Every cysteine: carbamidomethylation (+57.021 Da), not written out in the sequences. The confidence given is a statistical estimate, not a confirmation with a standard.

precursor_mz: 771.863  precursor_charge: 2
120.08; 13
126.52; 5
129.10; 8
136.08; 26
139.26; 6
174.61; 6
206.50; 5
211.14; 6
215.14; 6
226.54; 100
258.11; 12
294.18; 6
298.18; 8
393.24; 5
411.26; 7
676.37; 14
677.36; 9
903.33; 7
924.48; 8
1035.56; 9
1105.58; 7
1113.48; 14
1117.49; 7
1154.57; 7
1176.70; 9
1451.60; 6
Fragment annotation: y2 at 294.18, y6 at 676.37, y8 at 924.48, y10 at 1154.57, b3 at 258.11, y1-H2O at 129.10, imm(F) at 120.08
Suggested sequence: AEGMTEFTPIGDFK, 90%
Modifications: none; Elemental formula: C69H103N15O23S; Share of listed intensity explained: 22%; Backbone bonds with an ion: 5 of 13; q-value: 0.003; Protein match: Rap-GAP domain-containing protein (FOMPIDRAFT_1166653, S8DVZ4); Position in protein: 1788-1801; Measured neutral mass: 1541.711 Da

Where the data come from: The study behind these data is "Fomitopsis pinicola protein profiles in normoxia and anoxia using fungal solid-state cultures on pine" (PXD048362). Taxonomy: Fomitopsis pinicola. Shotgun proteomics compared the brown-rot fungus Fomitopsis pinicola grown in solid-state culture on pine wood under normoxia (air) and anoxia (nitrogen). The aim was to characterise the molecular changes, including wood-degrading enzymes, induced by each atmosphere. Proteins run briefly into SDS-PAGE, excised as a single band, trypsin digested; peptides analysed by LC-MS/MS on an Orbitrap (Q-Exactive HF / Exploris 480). Enzymatic digestion was performed using trypsin. The peptides were measured on Orbitrap Exploris 480.